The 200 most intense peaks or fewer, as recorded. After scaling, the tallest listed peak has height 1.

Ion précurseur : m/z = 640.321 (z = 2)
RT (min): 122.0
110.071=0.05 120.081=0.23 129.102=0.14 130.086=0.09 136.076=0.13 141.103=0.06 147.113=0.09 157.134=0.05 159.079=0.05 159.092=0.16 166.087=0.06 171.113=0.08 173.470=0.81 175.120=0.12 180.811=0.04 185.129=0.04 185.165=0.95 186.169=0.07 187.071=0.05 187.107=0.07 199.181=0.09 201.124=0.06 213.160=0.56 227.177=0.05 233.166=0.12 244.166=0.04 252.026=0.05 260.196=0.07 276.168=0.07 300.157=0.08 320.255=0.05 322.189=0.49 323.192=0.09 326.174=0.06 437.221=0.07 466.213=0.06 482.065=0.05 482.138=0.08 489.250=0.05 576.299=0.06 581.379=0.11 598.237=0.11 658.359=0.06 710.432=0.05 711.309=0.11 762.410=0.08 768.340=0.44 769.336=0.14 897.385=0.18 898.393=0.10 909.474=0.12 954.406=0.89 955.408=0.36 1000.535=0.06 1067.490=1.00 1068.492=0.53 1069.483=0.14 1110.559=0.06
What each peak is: y1 +R (175.120), y2 +F (322.189), y3 +D (437.221), y4 +C[+58.0055] (598.237), y5 +L (711.309), y6 +G (768.340), y7 +E (897.385), y8 +G (954.406), y9 +L (1067.490), b2 +LV (213.160), a2 (185.165), internal GE-CO (159.079), internal LG (171.113), internal GE (187.071), internal LGE (300.157), immonium F (120.081), a2 13C (186.169), y2 13C (323.192), y7 13C (898.393), y8 13C (955.408), y9 13C (1068.492)
Top candidate: LVLGEGLC[+58.0055]DFR (99%)
Elemental formula: C56H90N14O18S
Bonds covered: 9 of 10
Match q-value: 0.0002
Protein: Rab11 family-interacting protein 1 (RAB11FIP1, Q6WKZ4)
Protein positions: 1021-1031
Protein's organism: Homo sapiens
Neutral mass: 1278.627 Da
Order taken from the database: L1-V2

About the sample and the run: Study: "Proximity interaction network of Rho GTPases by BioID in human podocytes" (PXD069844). The sample material stems from Homo sapiens. Recorded for this sample: material: immortalized podocytes, streptavidin pulldown; treatment: BioID bait Rac1; genotype: wild type. Digestion: trypsin. Spectra from Orbitrap Fusion.